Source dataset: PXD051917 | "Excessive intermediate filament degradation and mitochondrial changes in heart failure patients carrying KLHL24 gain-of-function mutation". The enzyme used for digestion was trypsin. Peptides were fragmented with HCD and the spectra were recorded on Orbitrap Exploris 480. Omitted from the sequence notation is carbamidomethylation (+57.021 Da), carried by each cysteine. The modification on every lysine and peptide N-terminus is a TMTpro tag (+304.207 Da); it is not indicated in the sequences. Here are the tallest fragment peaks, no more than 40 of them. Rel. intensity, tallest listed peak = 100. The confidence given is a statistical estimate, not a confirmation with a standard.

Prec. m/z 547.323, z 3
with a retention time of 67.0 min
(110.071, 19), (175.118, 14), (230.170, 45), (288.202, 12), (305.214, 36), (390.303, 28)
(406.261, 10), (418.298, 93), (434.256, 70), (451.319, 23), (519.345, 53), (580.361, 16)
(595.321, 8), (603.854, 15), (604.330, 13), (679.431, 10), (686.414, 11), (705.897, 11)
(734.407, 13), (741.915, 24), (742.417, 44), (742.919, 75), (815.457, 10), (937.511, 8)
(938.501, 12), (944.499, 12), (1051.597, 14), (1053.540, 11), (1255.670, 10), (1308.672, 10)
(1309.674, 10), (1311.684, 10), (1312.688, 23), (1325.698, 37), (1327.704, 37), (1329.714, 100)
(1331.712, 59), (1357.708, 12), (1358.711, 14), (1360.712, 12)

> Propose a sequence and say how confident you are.
ELREEVEK
How sure: very high

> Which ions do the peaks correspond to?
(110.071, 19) [none], (175.118, 14) [none], (230.170, 45) [none], (288.202, 12) [none], (305.214, 36) [cleaved tag], (390.303, 28) [none]
(406.261, 10) [a1], (418.298, 93) [none], (434.256, 70) [b1], (451.319, 23) [y1], (519.345, 53) [a2], (580.361, 16) [y2]
(595.321, 8) [b7(2+)], (603.854, 15) [y7(2+)], (604.330, 13) [none], (679.431, 10) [y3], (686.414, 11) [b3-17], (705.897, 11) [none]
(734.407, 13) [none], (741.915, 24) [none], (742.417, 44) [none], (742.919, 75) [none], (815.457, 10) [b4-17], (937.511, 8) [y5]
(938.501, 12) [none], (944.499, 12) [b5-17], (1051.597, 14) [none], (1053.540, 11) [none], (1255.670, 10) [none], (1308.672, 10) [none]
(1309.674, 10) [none], (1311.684, 10) [none], (1312.688, 23) [none], (1325.698, 37) [none], (1327.704, 37) [none], (1329.714, 100) [none]
(1331.712, 59) [none], (1357.708, 12) [none], (1358.711, 14) [none], (1360.712, 12) [none]

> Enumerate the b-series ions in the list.
b1 and b7.

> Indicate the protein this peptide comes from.
Kinesin-like protein KIF13A (KIF13A, Q9H1H9), residues 369 to 376.

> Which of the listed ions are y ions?
y1, y2, y3, y5 and y7.